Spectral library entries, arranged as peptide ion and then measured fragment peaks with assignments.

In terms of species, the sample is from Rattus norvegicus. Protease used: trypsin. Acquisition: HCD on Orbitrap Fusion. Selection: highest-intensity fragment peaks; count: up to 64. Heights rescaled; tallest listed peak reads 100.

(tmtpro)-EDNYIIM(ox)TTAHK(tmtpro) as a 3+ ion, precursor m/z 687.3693
120.081 9
136.076 43 Imm-Y
156.077 10
173.149 7
173.500 21
175.119 23
179.170 6
180.102 6
209.103 6 int(AH)
230.170 40
231.080 8
232.177 10
233.180 15
294.693 30 y2^2+
305.214 59 intact tag
322.241 10
323.225 8
330.211 8 y3^2+
348.256 8
376.251 9
378.267 6
388.288 22
406.262 14 a1
413.698 7
419.257 7
420.241 9
434.257 12 b1
435.735 20
451.320 100 y1
470.241 7
500.256 15
504.310 15
507.309 8
508.341 7
549.283 15 b2
552.367 8
580.362 6
588.378 46 y2
603.378 8
608.343 9
608.844 12
659.416 14 y3
663.326 54 b3
666.370 6
678.853 7
723.436 6
733.405 21
760.463 10 y4
798.394 16 a4
826.389 72 b4
852.474 6
861.509 12 y5
911.476 9 a5
939.474 45 b5
944.547 12 y6-64
949.563 6
1052.557 10 b6
1057.632 6 y7-64
1212.659 7
1214.688 6
1215.677 10
1216.682 11
1218.696 12
1219.701 19
Match confidence: 0.99

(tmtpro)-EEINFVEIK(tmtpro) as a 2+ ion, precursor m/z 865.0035
120.081 7 Imm-F
136.076 9
173.498 25
173.503 12
175.119 13
197.128 6
225.123 5
226.118 8
228.134 12 int(IN)
230.170 41
232.177 7
233.180 18
244.093 7
294.693 10
305.214 36 intact tag
308.197 6
323.225 14
343.161 8
348.256 8
371.693 12
388.288 10
406.262 9 a1
418.298 8
420.220 9
420.241 9
434.257 36 b1
451.319 100 y1
493.590 9
522.357 5
525.288 11
535.304 9 a2
548.371 5
559.800 7
563.299 49 b2
564.403 27 y2
568.804 6
588.378 16
603.313 8
644.833 8
648.388 9
653.839 7
676.382 17 b3
693.446 31 y3
694.355 12
737.381 9
739.380 6
739.880 34
742.379 39
748.885 6
790.425 37 b4
792.514 12 y4
909.498 14 a5
937.493 36 b5
939.582 9 y5
1008.567 6 a6
1036.561 24 b6
1041.030 11
1053.622 11 y6
1165.604 32 b7
1278.687 11 b8
1567.858 6
1568.861 16
1571.874 11
1573.878 16
Match confidence: 0.99

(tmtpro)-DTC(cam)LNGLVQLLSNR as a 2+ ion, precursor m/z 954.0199
120.081 10
136.076 9
158.092 12 y1-17
173.499 30
175.119 67 y1
228.134 15
230.170 40
232.177 9
233.180 25
272.135 18 y2-17
289.162 13 y2
305.214 32 intact tag
341.218 14 int(LVQ)
342.141 9
348.256 25
359.167 21 y3-17
373.255 11
376.194 19 y3
420.241 100 b1
451.319 16
475.238 14
483.237 42
489.277 21 y4
499.294 11
521.289 22 b2
539.780 10
589.313 9
602.361 22 y5
653.325 12 a3
681.319 38 b3
730.420 19 y6
766.408 11 a4
794.404 13 b4
829.488 17 y7
908.446 21 b5
932.509 11
945.516 20
946.009 37
965.467 35 b6
999.594 19 y9
1000.597 27
1050.556 9 a7
1078.551 30 b7
1096.614 9 y10-17
1097.614 12 y10-17 isotope
1113.636 17 y10
1114.639 32
1177.620 12 b8
1178.623 23
1227.723 18
1306.679 15
1387.752 22
1444.778 9
1471.773 11
1487.797 25 y13
1488.801 98
1603.828 11
1678.871 12
1729.876 25
1732.886 15
1735.894 15
1746.898 78
1747.898 91
1750.910 70
Match confidence: 0.99

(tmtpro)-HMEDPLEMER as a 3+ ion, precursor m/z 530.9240
158.092 5 y1-17
167.081 2
173.501 2
175.119 31 y1
183.149 18 int(PL-28)
185.092 4 int(DP-28)
188.074 3
193.108 1
196.060 2
207.643 52
211.144 9 int(PL)
213.087 2 int(DP)
215.085 2
221.640 39 b1^2+
226.119 2
227.066 1 int(ED-18)
230.170 2
233.096 7 int(ME-28)
243.080 2 int(ME-18)
243.134 4 int(LE)
245.077 2 int(ED)
248.194 4
261.090 9 int(ME)
269.107 1
269.124 6
273.163 3
287.135 6 y2-17
287.160 8 b2^2+
304.162 4 y2
305.214 14 intact tag
323.225 1
337.684 5
340.187 13 int(PLE)
351.682 12 b3^2+
376.117 4 int(MED)
387.694 4 y6^2+
400.165 2
400.190 6 b4-18^2+
409.195 28 b4^2+
414.279 32 a1
418.176 5 y3-17
435.202 18 y3
441.270 2
442.273 100 b1
455.214 2 int(EDPL)
457.722 4 b5^2+
471.227 3 int(PLEM)
545.319 2 a2
546.234 5 y4-18
547.217 2 y4-17
564.245 24 y4
573.314 6 b2
600.270 1 int(PLEME)
677.329 19 y5
702.356 3 b3
756.371 2 y6-18
757.355 3 y6-17
774.381 55 y6
817.384 8 b4
889.408 4 y7
901.528 2
905.541 1
906.545 2
1018.451 3 y8
Match confidence: 0.99